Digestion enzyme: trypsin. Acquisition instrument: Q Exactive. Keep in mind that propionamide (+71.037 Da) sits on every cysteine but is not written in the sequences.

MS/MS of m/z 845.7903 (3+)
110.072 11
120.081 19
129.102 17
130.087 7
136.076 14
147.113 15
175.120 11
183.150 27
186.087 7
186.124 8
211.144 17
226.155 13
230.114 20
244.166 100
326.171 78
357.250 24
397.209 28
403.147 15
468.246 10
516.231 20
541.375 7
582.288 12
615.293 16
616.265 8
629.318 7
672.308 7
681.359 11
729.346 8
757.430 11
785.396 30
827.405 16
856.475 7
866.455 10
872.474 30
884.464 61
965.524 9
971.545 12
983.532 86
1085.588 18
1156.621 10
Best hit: FTQHTGLVVPLDAANVDTDAIIPK (confident)
Modified residues: none
Error: +4.3 ppm
Cleavages seen: 13 of 23
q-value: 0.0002
Neutral mass: 2534.349 Da
Marked peaks: 147.113: y1, 244.166: y2, 357.250: y3, 541.375: y5, 872.474: y8, 971.545: y9, 1085.588: y10, 1156.621: y11, 615.293: b5, 672.308: b6, 785.396: b7, 884.464: b8, 983.532: b9, 129.102: y1-H2O, 130.087: y1-NH3, 226.155: y2-H2O, 866.455: b8-H2O, 965.524: b9-H2O, 681.359: b13-H2O(2+), 856.475: a8, 183.150: internal PL-CO, 186.087: internal AN, 211.144: internal PL, 230.114: internal TQ, 326.171: internal PLD, 397.209: internal PLDA, 403.147: internal DTDA, 468.246: internal PLDAA, 582.288: internal PLDAAN, 110.072: imm H, 120.081: imm F